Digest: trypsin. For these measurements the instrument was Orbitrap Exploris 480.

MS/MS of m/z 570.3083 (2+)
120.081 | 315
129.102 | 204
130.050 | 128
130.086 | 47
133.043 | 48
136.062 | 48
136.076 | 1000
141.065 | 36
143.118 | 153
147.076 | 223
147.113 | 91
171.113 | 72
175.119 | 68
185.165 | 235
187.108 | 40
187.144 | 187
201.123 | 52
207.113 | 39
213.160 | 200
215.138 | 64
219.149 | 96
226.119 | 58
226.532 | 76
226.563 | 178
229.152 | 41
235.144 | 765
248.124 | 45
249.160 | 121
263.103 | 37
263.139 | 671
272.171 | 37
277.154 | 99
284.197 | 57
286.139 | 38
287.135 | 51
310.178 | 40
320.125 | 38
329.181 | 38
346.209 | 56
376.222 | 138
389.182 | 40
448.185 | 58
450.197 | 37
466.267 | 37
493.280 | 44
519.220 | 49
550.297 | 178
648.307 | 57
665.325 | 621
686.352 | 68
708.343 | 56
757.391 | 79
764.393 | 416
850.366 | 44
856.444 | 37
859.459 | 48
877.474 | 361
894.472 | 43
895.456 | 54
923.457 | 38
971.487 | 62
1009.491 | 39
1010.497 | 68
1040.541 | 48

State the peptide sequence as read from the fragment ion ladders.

The neutral mass is 1138.602 Da for the 2+ precursor at m/z 570.3083.

Starting from water plus a proton (19.018), the y series reads from the C-terminus:
y1 147.113: +128.095 = K
y3 346.209: +199.096 = a gap that could be A + Q
y4 493.280: +147.071 = F
y5 550.297: +57.017 = G
y6 665.325: +115.028 = tentatively D
y7 764.393: +99.068 = V
y8 877.474: +113.081 = L/I
y9 1040.541: +163.067 = Y
Step from the last y ion to MH+: 99.07 = V

Series: b; read from: N-terminus; start: a proton (1.007):
b2 263.139: +262.132 = a gap that could be V + Y
b3 376.222: +113.083 = L/I

What the steps support is VYLV[gap 115.028]GF[gap 199.096]K; they leave the rest open. L stands for leucine or isoleucine, which have the same mass.

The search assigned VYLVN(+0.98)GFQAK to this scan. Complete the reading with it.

115.028 = N(+0.98) (calculated 115.027)
199.096 = QA (calculated 199.096)
Calculated mass 1138.602 Da; observed 1138.602 Da.

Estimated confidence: near certain, 99%
Ions assigned: {"F immonium": 120.081, "y1-H2O": 129.102, "y1-NH3": 130.086, "Y immonium": 136.076, "y1": 147.113, "internal LV-CO": 185.165, "y2-NH3": 201.123, "internal LV": 213.160, "a2": 235.144, "internal YL-CO": 249.160, "b2": 263.139, "internal YL": 277.154, "internal N(+0.98)GF": 320.125, "y3-NH3": 329.181, "y3": 346.209, "b3": 376.222, "internal N(+0.98)GFQ": 448.185, "y4": 493.280, "y5": 550.297, "y6": 665.325, "y7": 764.393, "y8": 877.474, "y9": 1040.541}